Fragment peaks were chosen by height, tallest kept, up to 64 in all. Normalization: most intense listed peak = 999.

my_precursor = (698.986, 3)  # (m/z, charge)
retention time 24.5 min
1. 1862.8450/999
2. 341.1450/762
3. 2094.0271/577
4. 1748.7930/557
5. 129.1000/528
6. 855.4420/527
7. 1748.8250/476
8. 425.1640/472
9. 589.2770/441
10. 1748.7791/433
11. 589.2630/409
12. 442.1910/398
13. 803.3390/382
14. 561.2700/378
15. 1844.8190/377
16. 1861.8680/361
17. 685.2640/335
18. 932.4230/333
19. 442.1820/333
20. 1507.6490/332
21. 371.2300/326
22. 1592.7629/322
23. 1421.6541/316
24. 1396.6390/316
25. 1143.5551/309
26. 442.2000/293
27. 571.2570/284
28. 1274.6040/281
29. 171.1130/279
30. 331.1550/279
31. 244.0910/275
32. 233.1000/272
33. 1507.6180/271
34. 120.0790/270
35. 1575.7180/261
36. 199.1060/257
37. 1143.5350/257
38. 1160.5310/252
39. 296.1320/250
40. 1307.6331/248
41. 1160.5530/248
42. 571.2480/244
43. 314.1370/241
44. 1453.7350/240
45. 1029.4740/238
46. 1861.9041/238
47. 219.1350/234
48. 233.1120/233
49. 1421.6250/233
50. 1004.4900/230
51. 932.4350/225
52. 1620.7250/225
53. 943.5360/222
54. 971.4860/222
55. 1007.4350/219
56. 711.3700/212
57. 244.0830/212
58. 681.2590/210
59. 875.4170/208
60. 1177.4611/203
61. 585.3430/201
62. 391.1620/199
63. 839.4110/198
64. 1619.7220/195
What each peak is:
immonium F: 120.0790
a2: 171.1130
b2: 199.1060
y2: 233.1120
b3-18: 296.1320
b3: 314.1370
internal-PDQ: 341.1450
internal-DQF: 391.1620
b4-17: 425.1640
b4: 442.1910
a5: 561.2700
b5-18: 571.2480
y5-17: 571.2570
b5: 589.2630
b7-18: 803.3390
b9: 1007.4350
y11: 1274.6040
b13: 1507.6490
b14: 1620.7250
b15: 1748.7930
b16-18: 1844.8190
b16: 1862.8450
Peptide: TPDQFMTADETRNLQNVD 0.99
Modified residues: none | Formula: C86H135N25O34S | Backbone bonds with an ion: 10 of 17 | From protein: CD44 antigen (CD44, P16070) | Precursor neutral mass: 2093.936 Da

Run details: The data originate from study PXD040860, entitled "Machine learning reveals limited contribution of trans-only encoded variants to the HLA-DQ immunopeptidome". Organism(s): Homo sapiens. No protease was used to prepare these peptides. MS used: TripleTOF 5600.